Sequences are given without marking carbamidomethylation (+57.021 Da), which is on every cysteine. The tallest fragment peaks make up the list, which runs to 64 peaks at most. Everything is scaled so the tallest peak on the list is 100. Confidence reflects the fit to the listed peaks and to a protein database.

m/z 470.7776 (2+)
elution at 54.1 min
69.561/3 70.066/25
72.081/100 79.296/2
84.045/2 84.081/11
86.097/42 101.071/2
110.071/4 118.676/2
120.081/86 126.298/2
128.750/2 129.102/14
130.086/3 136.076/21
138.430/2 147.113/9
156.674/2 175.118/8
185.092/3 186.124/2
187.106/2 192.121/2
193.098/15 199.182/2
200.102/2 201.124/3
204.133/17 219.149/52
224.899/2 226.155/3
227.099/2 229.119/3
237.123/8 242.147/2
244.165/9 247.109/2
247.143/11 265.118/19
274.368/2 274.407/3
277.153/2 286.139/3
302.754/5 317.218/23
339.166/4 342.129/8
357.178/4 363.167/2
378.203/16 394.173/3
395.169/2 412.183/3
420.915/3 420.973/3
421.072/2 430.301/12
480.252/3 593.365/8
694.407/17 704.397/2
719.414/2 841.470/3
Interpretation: VFTYLLGK (0.95)
Matched intensity: 76%
Bonds covered: 7 of 7
Observed mass: 939.541 Da
Residues whose order the peaks leave open: none
Assigned peaks: immonium V 72.081 | immonium F 120.081 | a2 219.149 | immonium L/I 86.097 | y3 317.218 | immonium Y 136.076 | internal TY 265.118 | y2 204.133 | y6 694.407 | internal TYL 378.203 | y1-H2O 129.102 | y4 430.301 | b2 247.143 | immonium K-NH3 84.081 | y1 147.113 | internal TY-CO 237.123 | y5 593.365 | internal FTY 412.183 | y7 841.470 | y1-NH3 130.086 | internal FTY-H2O 394.173 | y2-NH3 187.106 | b6-H2O 719.414 | internal YL 277.153 | internal TY-H2O 247.109 | y2-H2O 186.124

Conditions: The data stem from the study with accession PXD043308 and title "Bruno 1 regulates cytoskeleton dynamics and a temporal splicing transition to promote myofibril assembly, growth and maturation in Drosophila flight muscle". Species sampled: Drosophila melanogaster. Recorded for this sample: material: flight muscle. Protein digestion was performed with trypsin. MS2 spectra: HCD, acquired on Q Exactive HF.